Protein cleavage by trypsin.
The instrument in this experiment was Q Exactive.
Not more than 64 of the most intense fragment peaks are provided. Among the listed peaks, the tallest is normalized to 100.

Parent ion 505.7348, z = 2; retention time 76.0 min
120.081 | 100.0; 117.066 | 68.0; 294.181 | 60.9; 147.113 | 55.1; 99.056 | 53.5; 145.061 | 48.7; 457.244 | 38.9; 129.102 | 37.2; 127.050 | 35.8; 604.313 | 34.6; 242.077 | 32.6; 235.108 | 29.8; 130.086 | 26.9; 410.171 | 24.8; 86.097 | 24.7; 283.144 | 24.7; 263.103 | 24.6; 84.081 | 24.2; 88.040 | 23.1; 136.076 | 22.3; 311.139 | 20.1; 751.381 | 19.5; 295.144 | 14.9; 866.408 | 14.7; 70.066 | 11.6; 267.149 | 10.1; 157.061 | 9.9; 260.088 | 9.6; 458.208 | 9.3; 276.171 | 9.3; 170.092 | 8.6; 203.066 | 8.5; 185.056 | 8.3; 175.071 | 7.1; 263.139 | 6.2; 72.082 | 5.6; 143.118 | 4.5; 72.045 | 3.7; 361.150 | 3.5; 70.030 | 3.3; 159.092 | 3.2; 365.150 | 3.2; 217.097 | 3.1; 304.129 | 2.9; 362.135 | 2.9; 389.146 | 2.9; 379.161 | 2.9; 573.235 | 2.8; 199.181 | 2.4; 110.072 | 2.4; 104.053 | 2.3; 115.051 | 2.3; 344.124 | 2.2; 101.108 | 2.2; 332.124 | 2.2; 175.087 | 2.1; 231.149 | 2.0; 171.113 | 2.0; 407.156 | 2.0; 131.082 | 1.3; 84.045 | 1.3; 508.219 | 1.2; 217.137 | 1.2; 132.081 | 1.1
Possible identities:
1. GSDFFYFK - very strong
Modified residues: none | Calculated monoisotopic mass: 1009.4545 Da | Matched intensity: 83% | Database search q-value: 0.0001 | Order not shown by the fragments: G1-S2
Marked peaks: 84.081 (immonium K-NH3), 88.040 (immonium D), 101.108 (immonium K), 117.066 (a2), 120.081 (immonium F), 127.050 (b2-H2O), 129.102 (y1-H2O), 130.086 (y1-NH3), 136.076 (immonium Y), 145.061 (b2), 147.113 (y1), 175.071 (internal-SD-CO), 185.056 (internal-SD-H2O), 203.066 (internal-SD), 235.108 (internal-DF-CO), 242.077 (b3-H2O), 260.088 (b3), 263.103 (internal-DF), 267.149 (internal-FF-CO), 276.171 (y2-H2O), 283.144 (internal-FY-CO), 294.181 (y2), 295.144 (internal-FF), 311.139 (internal-FY), 379.161 (a4), 389.146 (b4-H2O), 407.156 (b4), 410.171 (internal-DFF), 457.244 (y3), 458.208 (internal-FFY), 573.235 (internal-DFFY), 604.313 (y4), 751.381 (y5), 866.408 (y6)